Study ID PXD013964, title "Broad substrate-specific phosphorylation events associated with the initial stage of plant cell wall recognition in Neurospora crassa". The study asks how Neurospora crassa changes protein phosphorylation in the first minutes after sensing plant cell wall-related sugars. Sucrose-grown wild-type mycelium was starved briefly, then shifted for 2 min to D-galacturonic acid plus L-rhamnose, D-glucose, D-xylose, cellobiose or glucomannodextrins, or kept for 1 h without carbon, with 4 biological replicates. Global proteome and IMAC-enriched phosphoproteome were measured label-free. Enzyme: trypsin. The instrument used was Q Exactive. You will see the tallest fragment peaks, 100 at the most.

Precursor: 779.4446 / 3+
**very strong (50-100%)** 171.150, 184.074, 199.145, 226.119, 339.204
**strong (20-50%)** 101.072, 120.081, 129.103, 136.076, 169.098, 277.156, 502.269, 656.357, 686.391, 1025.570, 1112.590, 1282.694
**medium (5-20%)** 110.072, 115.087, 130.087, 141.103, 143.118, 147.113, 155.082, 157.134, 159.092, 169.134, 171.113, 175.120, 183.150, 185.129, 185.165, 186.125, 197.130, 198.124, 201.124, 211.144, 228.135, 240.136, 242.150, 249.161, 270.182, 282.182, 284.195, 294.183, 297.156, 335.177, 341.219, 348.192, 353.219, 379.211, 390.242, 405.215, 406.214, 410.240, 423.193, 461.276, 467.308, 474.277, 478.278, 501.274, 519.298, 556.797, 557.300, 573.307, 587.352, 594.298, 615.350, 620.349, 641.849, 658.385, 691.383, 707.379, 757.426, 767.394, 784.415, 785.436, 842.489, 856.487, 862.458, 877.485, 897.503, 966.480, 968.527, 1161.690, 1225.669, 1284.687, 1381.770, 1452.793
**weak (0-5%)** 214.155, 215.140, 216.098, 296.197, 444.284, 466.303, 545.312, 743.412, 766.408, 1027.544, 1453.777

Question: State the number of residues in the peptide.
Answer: Peptide length = 23 residues.

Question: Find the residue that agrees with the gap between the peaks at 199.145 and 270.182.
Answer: Gap of 71.037 observed, consistent with residue mass 71.037 for alanine (A).

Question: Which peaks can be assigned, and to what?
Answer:
101.072	immonium Q
110.072	immonium H
129.103	y1-H2O
130.087	y1-NH3
136.076	immonium Y
147.113	y1
171.150	a2
199.145	b2
216.098	int SGA
228.135	int AVG
242.150	int GAI
270.182	b3
284.195	int LAV
297.156	int APQ
335.177	y3
339.204	int PQL
341.219	int LAVG
348.192	int YLA
379.211	int IQH
390.242	int LYL
405.215	int QLY
406.214	y4
410.240	int APQL
461.276	int LYLA
502.269	y5-NH3
519.298	y5
556.797	y11(2+)
557.300	y11(2+) iso1
615.350	int PQLYL
641.849	y13(2+)
656.357	y6
686.391	int PQLYLA
691.383	y14(2+)
767.394	y7-NH3
784.415	y7
897.503	y8
968.527	y9
1025.570	y10
1112.590	y11
1225.669	y12
1282.694	y13
1381.770	y14
1452.793	y15

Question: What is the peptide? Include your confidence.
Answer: VVAPQLYLAVGISGAIQHLAGMK (99%)

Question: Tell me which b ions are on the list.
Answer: b2 and b3.

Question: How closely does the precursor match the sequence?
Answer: The error is +1.4 ppm relative to the theoretical m/z of 779.4435.

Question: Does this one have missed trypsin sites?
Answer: No.